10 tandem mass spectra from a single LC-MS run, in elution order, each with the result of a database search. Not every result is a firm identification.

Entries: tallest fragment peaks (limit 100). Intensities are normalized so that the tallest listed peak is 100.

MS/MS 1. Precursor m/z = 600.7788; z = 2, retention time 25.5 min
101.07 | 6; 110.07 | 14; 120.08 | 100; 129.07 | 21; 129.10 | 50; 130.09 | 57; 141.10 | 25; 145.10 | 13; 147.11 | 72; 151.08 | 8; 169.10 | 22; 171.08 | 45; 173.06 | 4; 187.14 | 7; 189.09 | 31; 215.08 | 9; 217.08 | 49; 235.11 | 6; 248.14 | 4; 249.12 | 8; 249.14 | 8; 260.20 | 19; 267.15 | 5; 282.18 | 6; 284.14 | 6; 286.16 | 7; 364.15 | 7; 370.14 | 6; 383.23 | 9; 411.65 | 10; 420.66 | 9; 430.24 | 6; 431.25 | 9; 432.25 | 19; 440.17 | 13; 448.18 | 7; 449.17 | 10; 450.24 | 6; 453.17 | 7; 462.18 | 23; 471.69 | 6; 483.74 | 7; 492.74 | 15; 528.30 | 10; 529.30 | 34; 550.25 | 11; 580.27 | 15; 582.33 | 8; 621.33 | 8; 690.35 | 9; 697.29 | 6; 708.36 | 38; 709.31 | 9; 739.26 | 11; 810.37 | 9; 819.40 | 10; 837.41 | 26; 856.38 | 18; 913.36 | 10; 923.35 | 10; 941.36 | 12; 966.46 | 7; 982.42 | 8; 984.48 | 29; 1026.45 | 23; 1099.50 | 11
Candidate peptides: not identified

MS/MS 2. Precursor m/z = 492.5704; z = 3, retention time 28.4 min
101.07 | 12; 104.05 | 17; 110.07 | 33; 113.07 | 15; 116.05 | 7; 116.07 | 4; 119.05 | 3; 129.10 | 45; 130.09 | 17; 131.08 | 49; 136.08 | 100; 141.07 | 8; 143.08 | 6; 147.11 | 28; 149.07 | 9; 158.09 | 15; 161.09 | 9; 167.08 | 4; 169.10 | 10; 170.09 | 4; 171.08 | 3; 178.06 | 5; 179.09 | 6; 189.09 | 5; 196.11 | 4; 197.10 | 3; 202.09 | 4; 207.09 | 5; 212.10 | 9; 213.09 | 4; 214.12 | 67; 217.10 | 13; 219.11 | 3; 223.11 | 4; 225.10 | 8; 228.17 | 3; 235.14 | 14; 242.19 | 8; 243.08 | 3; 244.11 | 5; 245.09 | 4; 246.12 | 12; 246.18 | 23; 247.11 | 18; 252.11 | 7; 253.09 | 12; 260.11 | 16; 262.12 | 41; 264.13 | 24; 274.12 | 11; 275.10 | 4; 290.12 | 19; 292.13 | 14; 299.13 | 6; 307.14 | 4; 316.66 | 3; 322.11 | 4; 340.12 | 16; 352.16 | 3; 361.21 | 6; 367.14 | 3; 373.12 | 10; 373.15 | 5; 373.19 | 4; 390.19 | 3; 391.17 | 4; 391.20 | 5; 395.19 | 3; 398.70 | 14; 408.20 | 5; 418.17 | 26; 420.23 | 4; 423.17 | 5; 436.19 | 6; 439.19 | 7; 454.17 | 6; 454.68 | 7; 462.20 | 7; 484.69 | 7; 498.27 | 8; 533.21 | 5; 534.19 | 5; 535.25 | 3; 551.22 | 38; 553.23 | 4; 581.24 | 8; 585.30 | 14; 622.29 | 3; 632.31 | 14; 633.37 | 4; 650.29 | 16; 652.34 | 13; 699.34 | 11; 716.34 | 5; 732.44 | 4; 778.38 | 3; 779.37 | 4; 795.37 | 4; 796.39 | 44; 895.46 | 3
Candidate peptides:
* (cam)-TMQYVPNSHDVK	more likely than not
Peaks accounted for: y1 = 147.11 | y2 = 246.18 | y3 = 361.21 | y4 = 498.27 | y5 = 585.30 | y6 = 699.34 | y7 = 796.39 | y7(2+) = 398.70 | y8 = 895.46 | b2 = 290.12 | b3 = 418.17 | b4 = 581.24 | y1-18 = 129.10 | y1-17 = 130.09 | y2-18 = 228.17 | y7-18 = 778.38 | y7-17 = 779.37 | a1 = 131.08 | a2 = 262.12 | internal SH-28 = 197.10 | internal SH-18 = 207.09 | internal PN = 212.10 | internal SH = 225.10 | internal HD = 253.09 | internal MQ = 260.11 | internal QY-28 = 264.13 | internal QY = 292.13 | internal PNS = 299.13 | internal SHD-18 = 322.11 | internal SHD = 340.12 | internal HDV = 352.16 | internal QYV = 391.20 | internal MQY = 423.17 | internal PNSH = 436.19 | internal SHDV = 439.19 | internal NSHD = 454.17 | internal PNSHD = 551.22 | internal PNSHDV = 650.29 | immonium Q = 101.07 | immonium M = 104.05 | immonium H = 110.07 | immonium Y = 136.08

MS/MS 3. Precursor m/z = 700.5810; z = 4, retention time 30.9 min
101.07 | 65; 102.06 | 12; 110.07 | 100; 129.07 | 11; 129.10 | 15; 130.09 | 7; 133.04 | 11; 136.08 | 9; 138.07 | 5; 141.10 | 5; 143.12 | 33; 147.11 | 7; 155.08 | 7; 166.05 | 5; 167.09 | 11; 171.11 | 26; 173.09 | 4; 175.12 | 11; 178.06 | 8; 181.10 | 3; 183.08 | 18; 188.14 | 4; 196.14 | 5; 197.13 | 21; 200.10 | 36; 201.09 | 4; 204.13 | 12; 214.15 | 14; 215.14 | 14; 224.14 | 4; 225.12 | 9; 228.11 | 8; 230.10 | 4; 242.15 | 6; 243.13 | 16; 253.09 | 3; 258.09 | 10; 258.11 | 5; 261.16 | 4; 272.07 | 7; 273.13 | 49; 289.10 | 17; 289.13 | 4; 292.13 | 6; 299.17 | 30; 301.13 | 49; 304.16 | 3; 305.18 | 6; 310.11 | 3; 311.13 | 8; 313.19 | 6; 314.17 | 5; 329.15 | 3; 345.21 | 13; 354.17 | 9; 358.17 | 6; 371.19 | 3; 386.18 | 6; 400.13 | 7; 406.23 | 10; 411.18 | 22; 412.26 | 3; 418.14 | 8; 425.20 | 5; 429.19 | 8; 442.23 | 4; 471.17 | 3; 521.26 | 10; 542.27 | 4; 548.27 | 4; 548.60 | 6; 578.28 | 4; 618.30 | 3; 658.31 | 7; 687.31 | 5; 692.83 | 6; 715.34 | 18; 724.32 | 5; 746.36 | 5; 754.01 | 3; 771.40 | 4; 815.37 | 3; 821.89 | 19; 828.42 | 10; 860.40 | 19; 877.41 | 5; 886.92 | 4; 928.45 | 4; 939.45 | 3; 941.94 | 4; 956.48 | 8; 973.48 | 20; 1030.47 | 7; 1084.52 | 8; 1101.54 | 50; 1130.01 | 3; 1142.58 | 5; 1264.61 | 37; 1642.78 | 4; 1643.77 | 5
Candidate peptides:
* VAQLEAQC(cam)QEPC(cam)KDSVQIH(cam)DTTGK	more likely than not
* VAQLEAQC(cam)QEPC(cam)KDSVQIHD(cam)TTGK	less likely
Peaks accounted for, assuming the first: y1 = 147.11 | y2 = 204.13 | y3 = 305.18 | y4 = 406.23 | y5 = 521.26 | y6 = 715.34 | y6(2+) = 358.17 | y7 = 828.42 | y8 = 956.48 | y10 = 1142.58 | y14 = 1642.78 | y14(2+) = 821.89 | y14(3+) = 548.27 | y17(2+) = 1030.47 | y17(3+) = 687.31 | y19(2+) = 1130.01 | b2 = 171.11 | b3 = 299.17 | b4 = 412.26 | y1-18 = 129.10 | y1-17 = 130.09 | y8-17 = 939.45 | y15-18(2+) = 877.41 | y16-17(2+) = 941.94 | a2 = 143.12 | internal EAQ-18 = 311.13 | internal AQL = 313.19 | internal LEA = 314.17 | internal EAQ = 329.15 | internal QLE = 371.19 | internal PC(cam)K = 386.18 | internal C(cam)QE-18 = 400.13 | internal C(cam)QE = 418.14 | internal AQLE = 442.23 | immonium Q = 101.07 | immonium E = 102.06 | immonium H = 110.07 | immonium C(cam) = 133.04 | y14(3+) isotope = 548.60 | y14 isotope = 1643.77

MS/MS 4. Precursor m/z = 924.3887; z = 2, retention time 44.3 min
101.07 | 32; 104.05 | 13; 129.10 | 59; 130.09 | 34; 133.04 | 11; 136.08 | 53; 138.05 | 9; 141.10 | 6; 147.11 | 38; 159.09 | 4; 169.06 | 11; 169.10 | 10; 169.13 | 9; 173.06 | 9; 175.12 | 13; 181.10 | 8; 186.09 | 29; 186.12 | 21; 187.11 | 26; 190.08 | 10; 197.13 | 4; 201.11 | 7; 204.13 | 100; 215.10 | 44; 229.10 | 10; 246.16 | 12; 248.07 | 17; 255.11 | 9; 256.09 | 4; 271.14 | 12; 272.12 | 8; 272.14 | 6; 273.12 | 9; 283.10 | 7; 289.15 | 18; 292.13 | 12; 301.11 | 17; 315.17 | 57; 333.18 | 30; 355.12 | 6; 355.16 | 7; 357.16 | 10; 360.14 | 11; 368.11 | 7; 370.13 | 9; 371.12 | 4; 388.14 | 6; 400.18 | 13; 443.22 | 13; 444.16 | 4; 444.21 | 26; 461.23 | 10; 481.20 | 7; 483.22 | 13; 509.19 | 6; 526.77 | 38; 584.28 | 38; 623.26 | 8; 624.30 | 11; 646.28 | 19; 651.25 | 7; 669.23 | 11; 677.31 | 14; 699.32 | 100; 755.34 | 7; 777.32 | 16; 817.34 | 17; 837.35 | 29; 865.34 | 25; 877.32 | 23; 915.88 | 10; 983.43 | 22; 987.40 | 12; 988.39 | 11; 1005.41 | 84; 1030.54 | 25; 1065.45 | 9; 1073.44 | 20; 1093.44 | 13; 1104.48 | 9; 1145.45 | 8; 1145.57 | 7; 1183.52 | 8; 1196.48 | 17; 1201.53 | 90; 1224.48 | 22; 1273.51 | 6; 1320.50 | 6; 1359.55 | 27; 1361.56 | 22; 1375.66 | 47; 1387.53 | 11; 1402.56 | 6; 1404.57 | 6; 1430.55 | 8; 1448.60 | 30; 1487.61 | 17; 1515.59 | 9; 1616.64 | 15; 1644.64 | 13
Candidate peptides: not identified

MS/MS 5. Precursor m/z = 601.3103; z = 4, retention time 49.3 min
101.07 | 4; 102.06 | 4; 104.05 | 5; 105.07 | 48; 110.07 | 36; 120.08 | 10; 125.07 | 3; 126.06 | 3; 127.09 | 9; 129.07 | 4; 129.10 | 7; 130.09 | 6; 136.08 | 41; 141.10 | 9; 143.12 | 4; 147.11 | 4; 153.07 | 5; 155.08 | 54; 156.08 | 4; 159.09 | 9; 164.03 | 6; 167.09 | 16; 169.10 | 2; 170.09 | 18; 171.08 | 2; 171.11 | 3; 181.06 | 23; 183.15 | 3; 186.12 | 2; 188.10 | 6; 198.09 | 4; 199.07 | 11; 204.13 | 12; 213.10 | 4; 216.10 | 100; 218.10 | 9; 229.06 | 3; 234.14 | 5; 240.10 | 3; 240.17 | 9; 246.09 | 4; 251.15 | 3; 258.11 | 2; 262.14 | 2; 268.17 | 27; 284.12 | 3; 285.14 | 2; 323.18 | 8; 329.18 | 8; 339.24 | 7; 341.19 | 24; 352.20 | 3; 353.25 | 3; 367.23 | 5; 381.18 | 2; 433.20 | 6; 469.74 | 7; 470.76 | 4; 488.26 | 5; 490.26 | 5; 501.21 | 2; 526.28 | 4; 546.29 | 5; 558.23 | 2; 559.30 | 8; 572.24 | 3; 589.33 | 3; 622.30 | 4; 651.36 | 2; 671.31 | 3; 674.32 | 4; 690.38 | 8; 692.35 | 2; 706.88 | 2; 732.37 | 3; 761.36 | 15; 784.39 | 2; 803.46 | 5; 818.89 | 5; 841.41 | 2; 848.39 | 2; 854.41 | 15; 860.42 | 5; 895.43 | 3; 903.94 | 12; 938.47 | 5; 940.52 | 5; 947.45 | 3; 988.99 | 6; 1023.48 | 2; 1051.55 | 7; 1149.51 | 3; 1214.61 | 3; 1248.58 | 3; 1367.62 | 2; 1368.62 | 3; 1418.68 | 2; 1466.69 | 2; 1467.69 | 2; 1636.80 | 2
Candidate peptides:
* SQLPGIVAGGRDDLYVSDAFH(cam)K	more likely than not
Peaks accounted for: y1 = 147.11 | y2 = 341.19 | y3 = 488.26 | y4 = 559.30 | y5 = 674.32 | y6 = 761.36 | y6(2+) = 381.18 | y7 = 860.42 | y8 = 1023.48 | y14(2+) = 818.89 | y15(2+) = 854.41 | y16(2+) = 903.94 | y18(2+) = 988.99 | b2 = 216.10 | b3 = 329.18 | y1-18 = 129.10 | y1-17 = 130.09 | y2-18 = 323.18 | y16-17(2+) = 895.43 | b2-18 = 198.09 | b2-17 = 199.07 | a2 = 188.10 | internal PG-28 = 127.09 | internal AG = 129.07 | internal GI-28 = 143.12 | internal PG = 155.08 | internal GI = 171.11 | internal LPG = 268.17 | internal PGIV = 367.23 | immonium Q = 101.07 | immonium H = 110.07 | immonium F = 120.08 | immonium Y = 136.08

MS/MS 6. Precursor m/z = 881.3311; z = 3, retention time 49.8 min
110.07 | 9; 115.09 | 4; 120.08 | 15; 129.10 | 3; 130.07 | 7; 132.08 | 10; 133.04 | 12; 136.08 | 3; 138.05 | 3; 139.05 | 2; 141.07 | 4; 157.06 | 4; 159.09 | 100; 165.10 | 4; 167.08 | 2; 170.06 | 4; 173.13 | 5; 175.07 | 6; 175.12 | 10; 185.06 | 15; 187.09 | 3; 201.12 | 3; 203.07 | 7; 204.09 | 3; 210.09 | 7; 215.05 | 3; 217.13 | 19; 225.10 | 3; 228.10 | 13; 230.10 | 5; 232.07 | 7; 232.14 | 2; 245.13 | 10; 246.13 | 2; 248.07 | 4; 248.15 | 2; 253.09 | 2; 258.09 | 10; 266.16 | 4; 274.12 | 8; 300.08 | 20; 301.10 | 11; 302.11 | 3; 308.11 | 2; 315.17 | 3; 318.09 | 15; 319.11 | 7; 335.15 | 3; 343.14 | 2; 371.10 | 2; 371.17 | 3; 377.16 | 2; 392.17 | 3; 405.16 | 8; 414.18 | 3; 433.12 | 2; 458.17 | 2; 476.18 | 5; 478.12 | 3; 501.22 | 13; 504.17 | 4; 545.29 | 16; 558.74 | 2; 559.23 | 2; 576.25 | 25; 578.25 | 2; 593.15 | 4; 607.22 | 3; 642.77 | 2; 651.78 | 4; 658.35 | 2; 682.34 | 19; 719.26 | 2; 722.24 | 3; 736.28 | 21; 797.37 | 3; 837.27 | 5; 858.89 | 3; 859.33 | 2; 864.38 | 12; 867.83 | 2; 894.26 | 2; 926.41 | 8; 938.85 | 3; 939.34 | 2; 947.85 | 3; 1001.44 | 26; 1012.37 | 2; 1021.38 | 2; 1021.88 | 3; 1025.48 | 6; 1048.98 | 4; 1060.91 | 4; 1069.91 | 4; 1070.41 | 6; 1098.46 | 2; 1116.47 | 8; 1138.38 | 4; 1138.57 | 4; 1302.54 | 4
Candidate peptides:
* DSDWPFC(cam)SDDDWN(deam)HKC(cam)PSGC(cam)R	almost certain
Peaks accounted for: y1 = 175.12 | y2 = 335.15 | y3 = 392.17 | y5 = 576.25 | y6 = 736.28 | y7 = 864.38 | y8 = 1001.44 | y8(2+) = 501.22 | y9 = 1116.47 | y9(2+) = 558.74 | y10 = 1302.54 | y10(2+) = 651.78 | y14(2+) = 867.83 | y15(2+) = 947.85 | y16(2+) = 1021.38 | y17(2+) = 1069.91 | b2 = 203.07 | b3 = 318.09 | b4 = 504.17 | y5-17 = 559.23 | y6-17 = 719.26 | y9-18 = 1098.46 | y10-18(2+) = 642.77 | y14-17(2+) = 859.33 | y15-18(2+) = 938.85 | y15-17(2+) = 939.34 | y16-18(2+) = 1012.37 | y17-18(2+) = 1060.91 | b2-18 = 185.06 | b3-18 = 300.08 | a2 = 175.07 | a4 = 476.18 | internal PF-28 = 217.13 | internal N(deam)H-28 = 225.10 | internal C(cam)P-28 = 230.10 | internal PF = 245.13 | internal C(cam)S = 248.07 | internal N(deam)H = 253.09 | internal C(cam)P = 258.09 | internal HK = 266.16 | internal DW-28 = 274.12 | internal DW = 302.11 | internal FC(cam) = 308.11 | internal PFC(cam) = 405.16 | internal SDDD = 433.12 | internal C(cam)SDD = 478.12 | internal PFC(cam)SD = 607.22 | internal PFC(cam)SDD = 722.24 | immonium H = 110.07 | immonium F = 120.08 | immonium C(cam) = 133.04 | immonium W = 159.09 | y16(2+) isotope = 1021.88 | y17(2+) isotope = 1070.41

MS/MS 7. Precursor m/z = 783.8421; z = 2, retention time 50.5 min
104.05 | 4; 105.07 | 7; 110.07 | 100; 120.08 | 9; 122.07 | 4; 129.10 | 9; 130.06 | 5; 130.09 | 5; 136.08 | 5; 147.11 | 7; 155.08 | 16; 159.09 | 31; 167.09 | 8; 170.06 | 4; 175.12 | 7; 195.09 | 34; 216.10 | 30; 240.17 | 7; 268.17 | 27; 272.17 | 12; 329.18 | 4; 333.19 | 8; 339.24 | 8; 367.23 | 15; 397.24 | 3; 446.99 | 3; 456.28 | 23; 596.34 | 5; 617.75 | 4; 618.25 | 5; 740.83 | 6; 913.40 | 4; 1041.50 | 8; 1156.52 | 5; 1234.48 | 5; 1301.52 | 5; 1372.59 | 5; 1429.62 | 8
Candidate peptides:
* HGTDDGVVWMNWK + a sodium ion in place of a proton (+21.982 Da) (site open)	about even
Peaks accounted for: y1 = 147.11 | y2 = 333.19 | y9 = 1156.52 | y11 = 1372.59 | y12 = 1429.62 | b2 = 195.09 | b11 = 1234.48 | b11(2+) = 617.75 | y1-18 = 129.10 | y1-17 = 130.09 | a2 = 167.09 | internal WMNW = 618.25 | immonium M = 104.05 | immonium H = 110.07 | immonium W = 159.09

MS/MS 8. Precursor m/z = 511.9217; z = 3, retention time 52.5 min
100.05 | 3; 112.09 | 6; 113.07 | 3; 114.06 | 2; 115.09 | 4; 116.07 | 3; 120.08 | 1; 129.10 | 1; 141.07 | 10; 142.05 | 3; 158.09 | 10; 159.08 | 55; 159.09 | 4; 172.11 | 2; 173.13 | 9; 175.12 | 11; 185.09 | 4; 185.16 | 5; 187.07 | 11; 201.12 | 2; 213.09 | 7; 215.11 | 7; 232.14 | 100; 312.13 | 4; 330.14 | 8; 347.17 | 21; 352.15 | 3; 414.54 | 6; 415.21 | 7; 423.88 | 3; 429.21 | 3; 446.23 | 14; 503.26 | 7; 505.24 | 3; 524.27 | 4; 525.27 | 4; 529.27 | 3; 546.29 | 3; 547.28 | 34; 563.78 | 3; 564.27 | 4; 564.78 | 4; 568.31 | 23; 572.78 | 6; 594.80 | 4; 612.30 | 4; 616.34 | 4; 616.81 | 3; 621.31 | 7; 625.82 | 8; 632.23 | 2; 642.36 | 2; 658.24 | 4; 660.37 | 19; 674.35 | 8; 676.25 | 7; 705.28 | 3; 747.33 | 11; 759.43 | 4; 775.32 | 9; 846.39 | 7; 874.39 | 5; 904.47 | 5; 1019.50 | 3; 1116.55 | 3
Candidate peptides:
* DAPDGPTVVLTVDGR, carrying a sodium ion in place of a proton (+21.982 Da) at an undetermined site	highly likely
Peaks accounted for: y1 = 175.12 | y2 = 232.14 | y3 = 347.17 | y4 = 446.23 | y5 = 547.28 | y6 = 660.37 | y7 = 759.43 | y12(2+) = 625.82 | y13(2+) = 674.35 | b2 = 187.07 | b7 = 676.25 | b8 = 775.32 | b9 = 874.39 | y1-17 = 158.09 | y2-17 = 215.11 | y3-17 = 330.14 | y4-17 = 429.21 | y5-18 = 529.27 | y6-18 = 642.36 | y12-18(2+) = 616.81 | b7-18 = 658.24 | a2 = 159.08 | a8 = 747.33 | a9 = 846.39 | internal TV-28 = 173.13 | internal TV = 201.12 | immonium R-17 = 112.09

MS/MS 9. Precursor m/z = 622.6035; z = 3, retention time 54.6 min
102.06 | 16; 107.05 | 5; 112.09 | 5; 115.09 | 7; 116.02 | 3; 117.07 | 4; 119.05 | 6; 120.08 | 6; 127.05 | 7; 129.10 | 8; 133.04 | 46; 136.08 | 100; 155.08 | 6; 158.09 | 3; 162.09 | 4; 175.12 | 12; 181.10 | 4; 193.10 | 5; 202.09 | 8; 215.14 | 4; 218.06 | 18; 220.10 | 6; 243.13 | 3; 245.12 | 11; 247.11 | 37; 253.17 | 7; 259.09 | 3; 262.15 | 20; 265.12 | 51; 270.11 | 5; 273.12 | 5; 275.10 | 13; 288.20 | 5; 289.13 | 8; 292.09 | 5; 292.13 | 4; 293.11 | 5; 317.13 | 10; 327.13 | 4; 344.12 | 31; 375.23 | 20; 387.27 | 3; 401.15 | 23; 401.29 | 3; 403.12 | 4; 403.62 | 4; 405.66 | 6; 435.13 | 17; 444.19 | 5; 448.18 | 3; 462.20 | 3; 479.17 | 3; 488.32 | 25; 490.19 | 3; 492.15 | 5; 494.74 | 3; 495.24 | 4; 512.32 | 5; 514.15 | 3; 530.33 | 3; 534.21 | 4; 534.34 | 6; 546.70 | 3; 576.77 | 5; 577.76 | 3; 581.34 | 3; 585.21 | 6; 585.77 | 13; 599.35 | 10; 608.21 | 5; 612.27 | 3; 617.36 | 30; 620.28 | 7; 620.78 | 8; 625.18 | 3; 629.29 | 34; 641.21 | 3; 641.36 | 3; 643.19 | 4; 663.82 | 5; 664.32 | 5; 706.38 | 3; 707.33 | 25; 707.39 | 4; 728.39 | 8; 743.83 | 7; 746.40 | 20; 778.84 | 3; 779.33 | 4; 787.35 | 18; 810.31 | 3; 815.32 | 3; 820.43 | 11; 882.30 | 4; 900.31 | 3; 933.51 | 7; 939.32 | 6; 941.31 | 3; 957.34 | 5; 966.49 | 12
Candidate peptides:
* EYC(cam)GVPGDGYEELIRS, carrying a sodium ion in place of a proton (+21.982 Da) at an undetermined site	highly likely
Peaks accounted for: y2 = 262.15 | y3 = 375.23 | y4 = 488.32 | y5 = 617.36 | y6 = 746.40 | y8 = 966.49 | y11(2+) = 629.29 | y13(2+) = 707.33 | y14(2+) = 787.35 | b2 = 293.11 | b8 = 900.31 | b9 = 957.34 | y2-17 = 245.12 | y5-18 = 599.35 | y6-18 = 728.39 | y11-18(2+) = 620.28 | y11-17(2+) = 620.78 | y14-17(2+) = 778.84 | b2-18 = 275.10 | b3-18 = 435.13 | b4-18 = 492.15 | b8-18 = 882.30 | a1 = 102.06 | a2 = 265.12 | internal PG = 155.08 | internal EL-28 = 215.14 | internal C(cam)G = 218.06 | internal EL = 243.13 | internal EE = 259.09 | internal PGD(na) = 292.09 | internal C(cam)GV = 317.13 | internal ELIR = 512.32 | internal PGD(na)GYE = 641.21 | immonium R-17 = 112.09 | immonium C(cam) = 133.04 | immonium Y = 136.08 | y14-17(2+) isotope = 779.33

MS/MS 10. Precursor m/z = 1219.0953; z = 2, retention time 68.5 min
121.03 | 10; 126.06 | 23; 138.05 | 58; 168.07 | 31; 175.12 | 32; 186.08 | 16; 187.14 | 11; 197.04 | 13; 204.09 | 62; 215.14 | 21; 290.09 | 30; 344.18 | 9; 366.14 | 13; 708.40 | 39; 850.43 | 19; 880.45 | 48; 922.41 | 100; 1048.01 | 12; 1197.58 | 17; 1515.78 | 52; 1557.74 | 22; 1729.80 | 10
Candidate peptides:
* TLEIPGSSDPNIVPDGDFSSLVR, carrying a sodium ion in place of a proton (+21.982 Da) at an undetermined site	about even
Peaks accounted for: y1 = 175.12 | y6 = 708.40 | y8 = 880.45 | y14 = 1515.78 | b2 = 215.14 | b3 = 344.18 | b9 = 922.41 | b15 = 1557.74 | b17 = 1729.80 | a2 = 187.14

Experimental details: This sample is of Mus musculus origin. The study used heparin affinity proteomics to identify heparin-binding proteins in pancreas and plasma of normal mice and mice with caerulein-induced acute pancreatitis. This dataset covers the heparin-bound fraction of plasma from normal mice and mice with acute pancreatitis. Citrated plasma diluted, heparin affinity chromatography, 2 M NaCl eluate adsorbed on StrataClean beads, on-bead trypsin digestion, yeast enolase spike; nanoLC C18 2 h gradient, Q Exactive top10 data-dependent acquisition, Top3 label-free quantification. Sample conditions: strain: CD1; material: plasma; extract: heparin-bound fraction; health: normal pancreas. Cleavage enzyme: trypsin. The peptides were measured on Q Exactive.